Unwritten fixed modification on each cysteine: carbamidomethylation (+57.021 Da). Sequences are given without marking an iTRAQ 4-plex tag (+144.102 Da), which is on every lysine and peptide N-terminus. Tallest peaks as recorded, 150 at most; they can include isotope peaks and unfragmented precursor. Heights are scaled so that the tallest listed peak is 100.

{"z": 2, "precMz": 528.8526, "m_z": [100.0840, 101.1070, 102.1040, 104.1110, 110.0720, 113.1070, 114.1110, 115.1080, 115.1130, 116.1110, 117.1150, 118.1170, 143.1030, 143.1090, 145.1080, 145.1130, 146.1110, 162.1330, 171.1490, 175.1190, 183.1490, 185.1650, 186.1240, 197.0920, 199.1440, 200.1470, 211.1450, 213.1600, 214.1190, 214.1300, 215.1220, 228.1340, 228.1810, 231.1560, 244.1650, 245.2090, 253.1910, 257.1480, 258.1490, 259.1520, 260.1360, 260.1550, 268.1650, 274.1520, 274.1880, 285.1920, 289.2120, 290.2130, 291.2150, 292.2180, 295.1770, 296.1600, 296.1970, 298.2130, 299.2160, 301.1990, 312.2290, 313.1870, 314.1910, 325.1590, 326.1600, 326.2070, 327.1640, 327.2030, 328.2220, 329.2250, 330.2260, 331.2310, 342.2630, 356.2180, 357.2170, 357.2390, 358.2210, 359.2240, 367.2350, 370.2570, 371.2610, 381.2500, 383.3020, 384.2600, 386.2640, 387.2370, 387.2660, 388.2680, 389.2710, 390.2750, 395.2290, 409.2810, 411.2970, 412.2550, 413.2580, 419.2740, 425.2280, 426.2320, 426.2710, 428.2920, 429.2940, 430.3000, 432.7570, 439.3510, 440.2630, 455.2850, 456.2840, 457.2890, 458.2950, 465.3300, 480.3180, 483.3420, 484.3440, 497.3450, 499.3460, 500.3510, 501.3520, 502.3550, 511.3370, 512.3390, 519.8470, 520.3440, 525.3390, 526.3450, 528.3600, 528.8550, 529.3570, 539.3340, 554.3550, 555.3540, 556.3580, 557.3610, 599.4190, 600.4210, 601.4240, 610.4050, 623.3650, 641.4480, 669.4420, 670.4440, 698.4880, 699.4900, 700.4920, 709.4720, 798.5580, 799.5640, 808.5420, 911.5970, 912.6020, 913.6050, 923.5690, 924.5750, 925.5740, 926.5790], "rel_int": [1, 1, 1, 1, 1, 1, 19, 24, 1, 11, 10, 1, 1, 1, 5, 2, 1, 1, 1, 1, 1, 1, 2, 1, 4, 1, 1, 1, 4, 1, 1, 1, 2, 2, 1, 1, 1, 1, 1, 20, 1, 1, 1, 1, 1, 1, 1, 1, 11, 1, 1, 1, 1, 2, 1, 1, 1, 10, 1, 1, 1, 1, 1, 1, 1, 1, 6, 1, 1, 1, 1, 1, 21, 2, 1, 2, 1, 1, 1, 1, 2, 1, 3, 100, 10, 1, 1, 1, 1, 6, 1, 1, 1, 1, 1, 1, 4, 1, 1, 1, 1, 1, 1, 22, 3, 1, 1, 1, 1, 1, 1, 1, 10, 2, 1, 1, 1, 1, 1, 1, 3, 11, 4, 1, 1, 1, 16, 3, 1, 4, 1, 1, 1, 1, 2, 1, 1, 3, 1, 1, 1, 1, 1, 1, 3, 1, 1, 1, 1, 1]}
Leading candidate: NVVVIPK
Match confidence: 0.99
Theoretical neutral mass: 1055.6947 Da
Precursor error: -3.8 ppm
Matched intensity: 85%
Bond coverage: 6 of 6
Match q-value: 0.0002
Matched peaks: y(1) at 291.2150, y(2) at 388.2680, y(3) at 501.3520, y(4) at 600.4210, y(5) at 699.4900, y(6) at 798.5580, b(1) at 259.1520, b(2) at 358.2210, b(3) at 457.2890, b(4) at 556.3580, b(5) at 669.4420, y(1)-NH3 at 274.1880, y(2)-H2O at 370.2570, y(3)-H2O at 483.3420, b(3)-NH3 at 440.2630, b(4)-NH3 at 539.3340, a(1) at 231.1560, a(2) at 330.2260, a(3) at 429.2940, a(4) at 528.3600, a(5) at 641.4480, precursor-H2O++ at 519.8470, precursor-NH3++ at 520.3440, precursor++ at 528.8550, internal VV-CO at 171.1490, internal IP-CO at 183.1490, internal VI-CO at 185.1650, internal VV at 199.1440, internal IP at 211.1450, internal VI at 213.1600, internal VVV at 298.2130, internal VVI at 312.2290, internal VVIP at 409.2810, internal VVVI at 411.2970, tag ion at 145.1080, reporter at 114.1110, reporter at 115.1080, reporter at 115.1130, reporter at 116.1110, reporter at 117.1150, reporter isotope at 118.1170, tag ion isotope at 146.1110, internal VV isotope at 200.1470, b(1) isotope at 260.1550, y(1) isotope at 292.2180, internal VVV isotope at 299.2160, a(2) isotope at 331.2310, b(2) isotope at 359.2240, y(2)-H2O isotope at 371.2610, y(2) isotope at 389.2710, y(2) 2nd isotope at 390.2750, a(3) isotope at 430.3000, b(3) isotope at 458.2950, y(3)-H2O isotope at 484.3440, y(3) isotope at 502.3550, precursor++ isotope at 529.3570, b(4) isotope at 557.3610, y(4) isotope at 601.4240, b(5) isotope at 670.4440, y(5) isotope at 700.4920, y(6) isotope at 799.5640

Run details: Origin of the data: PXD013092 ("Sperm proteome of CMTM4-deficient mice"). Source species: Mus musculus. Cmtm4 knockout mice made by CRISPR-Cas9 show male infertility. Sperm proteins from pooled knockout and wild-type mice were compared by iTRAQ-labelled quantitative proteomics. The protease here was trypsin. What were the spectra measured on? Q Exactive.